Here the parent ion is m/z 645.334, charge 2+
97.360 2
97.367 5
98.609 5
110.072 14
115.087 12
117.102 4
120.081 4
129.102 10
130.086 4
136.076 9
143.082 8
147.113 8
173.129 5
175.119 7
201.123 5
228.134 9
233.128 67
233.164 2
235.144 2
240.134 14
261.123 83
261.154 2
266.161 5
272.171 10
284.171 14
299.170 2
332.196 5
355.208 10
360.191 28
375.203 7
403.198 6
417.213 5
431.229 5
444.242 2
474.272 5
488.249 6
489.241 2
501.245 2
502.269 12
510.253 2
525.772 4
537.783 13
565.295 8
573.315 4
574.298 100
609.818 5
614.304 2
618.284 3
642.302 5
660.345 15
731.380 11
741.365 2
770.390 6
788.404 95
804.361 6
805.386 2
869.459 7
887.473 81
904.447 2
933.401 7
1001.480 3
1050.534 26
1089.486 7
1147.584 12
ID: AAPYVGASAFAHK
Confidence: firm
Theoretical neutral mass: 1288.6564 Da | Intensity explained: 75% | Backbone bonds with an ion: 11 of 12 | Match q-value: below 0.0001 | Protein's organism: Paracoccus denitrificans
Ion assignments: 574.30 -> y11++, 261.12 -> internal PY, 887.47 -> y9, 233.13 -> internal PY-CO, 360.19 -> internal PYV, 1050.53 -> y10, 660.35 -> y6, 110.07 -> immonium H, 284.17 -> y2, 240.13 -> b3, 502.27 -> b5, 115.09 -> a2, 1147.58 -> y11, 731.38 -> y7, 355.21 -> y3, 129.10 -> y1-H2O, 228.13 -> internal VGA, 136.08 -> immonium Y, 143.08 -> b2, 147.11 -> y1, 565.30 -> y11-H2O++, 869.46 -> y9-H2O, 375.20 -> a4, 488.25 -> internal PYVGA, 770.39 -> b9-H2O, 403.20 -> b4, 431.23 -> internal APYV, 609.82 -> y12++, 417.21 -> internal PYVG, 266.16 -> y2-H2O, 474.27 -> a5, 573.32 -> y5, 120.08 -> immonium F, 525.77 -> y10++, 130.09 -> y1-NH3, 444.24 -> y9++
Looks chimeric with: VTGVEWEAGGER (2+, m/z 645.31): 175.12 -> y1, 201.12 -> b2, 489.24 -> y5, 618.28 -> y6, 804.36 -> y7, 933.40 -> y8

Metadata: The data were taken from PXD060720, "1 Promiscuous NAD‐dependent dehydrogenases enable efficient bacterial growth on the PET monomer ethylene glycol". The sample was obtained from Paracoccus denitrificans SD1. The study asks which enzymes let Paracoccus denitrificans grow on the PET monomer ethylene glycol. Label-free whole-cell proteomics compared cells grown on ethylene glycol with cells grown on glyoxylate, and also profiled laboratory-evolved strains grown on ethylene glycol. The sample was digested using trypsin. Spectra were acquired by HCD fragmentation; the instrument was Orbitrap Exploris 480.